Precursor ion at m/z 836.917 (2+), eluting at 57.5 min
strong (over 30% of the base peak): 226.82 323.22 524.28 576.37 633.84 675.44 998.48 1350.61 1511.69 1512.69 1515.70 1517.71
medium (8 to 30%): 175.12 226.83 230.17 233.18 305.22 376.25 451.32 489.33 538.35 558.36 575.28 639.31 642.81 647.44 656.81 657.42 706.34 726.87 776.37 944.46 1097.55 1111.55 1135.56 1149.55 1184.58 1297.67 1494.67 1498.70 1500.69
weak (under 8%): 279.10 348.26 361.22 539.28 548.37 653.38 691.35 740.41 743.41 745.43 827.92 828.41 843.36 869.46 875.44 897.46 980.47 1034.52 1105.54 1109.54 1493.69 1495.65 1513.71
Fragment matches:
mz,ion
175.12,y_1 +R
361.22,y_3 +VS
524.28,y_4 +Y
639.31,y_5 +D
776.37,y_6 +H
875.44,y_7 +V
897.46,b_6
1034.52,b_7 +H
1149.55,b_8 +D
575.28,b_8^2
656.81,b_9^2 +Y
706.34,b_10^2 +V
944.46,y_8-H2O
869.46,a_6
827.92,precursor-H2O^2
828.41,precursor-NH3^2
305.22,whole tag
Plausible peptides:
1. [+304.2071]-GYADSVHDYVSR [99%]
Elemental formula: C67[13C]7H110N18[15N]2O24
Explained intensity: 22%
Order not shown by the fragments: G1-S5

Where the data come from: Proteolysis was carried out with trypsin. Measurements were performed with Orbitrap Fusion Lumos as the instrument.